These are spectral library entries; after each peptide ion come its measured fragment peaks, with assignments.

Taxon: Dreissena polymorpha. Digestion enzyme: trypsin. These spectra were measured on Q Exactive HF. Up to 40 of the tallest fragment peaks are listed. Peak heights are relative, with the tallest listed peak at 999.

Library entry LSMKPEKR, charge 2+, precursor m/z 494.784
84.045:41[imm E-H2O] 84.081:413[imm K-NH3] 86.097:341[imm L/I] 86.103:19
101.071:37 104.053:283[imm M] 127.087:74 129.102:999
130.086:34 143.081:44 147.113:40 173.128:108[a2]
175.119:227[y1] 187.144:22 191.085:53 201.123:106[b2]
227.102:33[PE internal] 234.145:52 260.143:111[MK internal] 303.213:295[y2]
321.178:57 329.206:112[y5^2] 341.699:16 350.209:20
355.196:40[KPE internal] 363.201:37 372.221:17 394.727:50[y6^2]
431.223:33 432.208:50 438.242:216[y7^2] 449.235:39
485.779:21[p-H2O^2] 512.281:50[y4-NH3] 529.309:792[y4] 562.320:48
657.406:173[y5] 663.365:53 788.443:150[y6] 875.478:77[y7]
Reliability: 0.99

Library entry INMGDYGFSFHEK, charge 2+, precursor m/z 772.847
110.072:351[imm H] 120.081:176[imm F] 127.087:138 129.102:366[y1-H2O]
130.086:100[y1-NH3] 136.076:356[imm Y] 147.112:138[y1] 170.092:208
175.119:131 183.113:289 200.138:154[a2] 211.108:264[b2-NH3]
218.096:185[NM-CO internal] 228.134:999[b2] 246.090:156[NM internal] 258.145:144[y2-H2O]
267.109:261[HE internal] 276.155:143[y2] 304.096:129[MGD internal] 372.168:80[SFH internal]
413.214:404[y3] 501.210:76[SFHE internal] 560.283:185[y4] 576.259:81
647.315:323[y5] 705.293:83 711.327:76 739.317:48
794.384:115[y6] 851.404:502[y7] 868.360:45 1000.508:180
1014.465:476[y8] 1040.418:87 1129.484:159[y9] 1186.517:649[y10]
1317.549:275[y11] 1347.699:100 1431.604:85[y12] 1442.563:44
Reliability: 0.99

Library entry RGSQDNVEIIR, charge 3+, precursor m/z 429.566
98.985:304 102.055:162[imm E] 129.102:333 130.086:104
131.081:956 136.076:660 147.112:220 157.133:150
159.077:294 167.056:231 175.119:475[y1] 208.953:166
214.130:182[b2] 215.139:444 227.104:95 243.133:157
246.181:87 271.176:125[y2-NH3] 288.204:209[y2] 292.078:100
301.162:176[b3] 318.187:130 359.028:999 388.255:58
401.287:522[y3] 406.213:196 438.183:96 455.142:205
512.320:211[y4-H2O] 527.216:72[b5-NH3] 530.329:706[y4] 537.253:381
544.247:530[b5] 614.349:249 629.396:145[y5] 641.264:117[b6-NH3]
658.290:457[b6] 659.284:120 700.316:470 802.421:103
Reliability: 0.99

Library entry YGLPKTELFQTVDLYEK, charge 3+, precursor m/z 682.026
143.118:175 147.112:208[y1] 165.102:95 173.128:999[TV-CO internal]
175.119:117 193.097:79[a2] 201.123:379[TV internal] 213.805:103
221.092:343[b2] 226.155:258[PK internal] 229.118:87[DL internal] 240.133:101
242.149:296 249.159:75 258.145:370[y2-H2O] 276.159:131[y2]
279.097:108 289.155:72 293.113:72[YE internal] 316.151:159[TVD internal]
334.176:79[b3] 427.184:114 439.217:242[y3] 541.335:77
546.246:106 552.304:249[y4] 569.328:252[PKTEL internal] 667.330:334[y5]
716.402:241[PKTELF internal] 717.396:91 766.401:173[y6] 789.415:226[b7]
844.454:121 867.447:378[y7] 902.500:268[b8] 978.483:187[y8-NH3]
995.507:78[y8] 1022.592:118 1049.567:91[b9] 1107.534:74
Reliability: 0.99

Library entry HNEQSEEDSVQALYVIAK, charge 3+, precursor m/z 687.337
147.113:343[y1] 159.113:225 175.119:292 178.053:424
218.150:520[y2] 252.109:407[b2] 313.187:217[QAL internal] 331.235:501[y3]
348.193:325[ALY internal] 363.141:222 376.224:254[LYV internal] 381.152:210[b3]
383.217:373 430.302:347[y4] 447.261:358[ALYV internal] 459.227:249
509.210:546[b4] 533.246:357 558.290:263 578.231:259[b10^2]
593.368:505[y5] 596.243:303[b5] 611.332:255 706.452:550[y6]
724.341:302 725.281:657[b6] 726.296:223 767.422:276
777.490:673[y7] 854.328:303[b7] 888.521:410[y8-NH3] 905.547:759[y8]
914.491:298 969.355:488[b8] 1038.378:999[b9-H2O] 1056.383:613[b9]
1117.473:223 1126.567:538 1137.439:210[b10-H2O] 1155.454:211[b10]
Reliability: 0.99